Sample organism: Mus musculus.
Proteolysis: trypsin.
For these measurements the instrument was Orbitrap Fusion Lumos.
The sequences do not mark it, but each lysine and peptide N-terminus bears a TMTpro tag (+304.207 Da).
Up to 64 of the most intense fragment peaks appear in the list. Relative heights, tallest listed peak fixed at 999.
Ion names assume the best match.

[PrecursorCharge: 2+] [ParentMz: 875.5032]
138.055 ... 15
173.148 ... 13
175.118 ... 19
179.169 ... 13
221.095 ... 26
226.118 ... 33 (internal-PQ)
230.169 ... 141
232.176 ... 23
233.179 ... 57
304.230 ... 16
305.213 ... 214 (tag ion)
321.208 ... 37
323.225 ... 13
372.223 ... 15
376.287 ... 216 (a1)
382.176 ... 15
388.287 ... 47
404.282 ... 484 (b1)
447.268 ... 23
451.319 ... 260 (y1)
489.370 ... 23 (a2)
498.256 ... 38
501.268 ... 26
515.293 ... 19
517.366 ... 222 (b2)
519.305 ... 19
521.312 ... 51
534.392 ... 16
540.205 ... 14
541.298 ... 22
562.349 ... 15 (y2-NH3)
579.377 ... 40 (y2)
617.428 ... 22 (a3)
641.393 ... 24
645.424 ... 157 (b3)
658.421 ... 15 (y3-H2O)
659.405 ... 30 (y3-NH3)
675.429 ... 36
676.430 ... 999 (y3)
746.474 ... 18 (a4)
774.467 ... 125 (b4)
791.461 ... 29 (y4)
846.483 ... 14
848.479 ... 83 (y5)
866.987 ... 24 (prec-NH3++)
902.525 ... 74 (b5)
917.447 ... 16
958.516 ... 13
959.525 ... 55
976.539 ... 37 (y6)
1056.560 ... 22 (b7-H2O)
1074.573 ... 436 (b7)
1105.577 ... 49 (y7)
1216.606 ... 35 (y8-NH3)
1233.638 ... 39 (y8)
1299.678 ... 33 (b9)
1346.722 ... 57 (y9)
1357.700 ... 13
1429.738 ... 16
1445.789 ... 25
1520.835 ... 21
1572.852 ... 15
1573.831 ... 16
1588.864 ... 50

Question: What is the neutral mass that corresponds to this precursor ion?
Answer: Neutral mass = 2 × (m/z − 1.00728) = 1748.992 Da.

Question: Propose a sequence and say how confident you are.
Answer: VIQEQGDPQK
Assignment confidence: confident, 99%
Close rivals: none close

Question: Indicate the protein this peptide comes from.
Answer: Pericentrin (Pcnt, P48725), residues 2136 to 2145.

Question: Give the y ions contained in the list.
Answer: y1, y2, y3, y4, y5, y6, y7, y8 and y9.

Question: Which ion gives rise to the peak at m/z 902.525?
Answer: The peak at m/z 902.525 is b5: the first 5 residues (VIQEQ), charge 1+.

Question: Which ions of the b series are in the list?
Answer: b1, b2, b3, b4, b5, b7 and b9.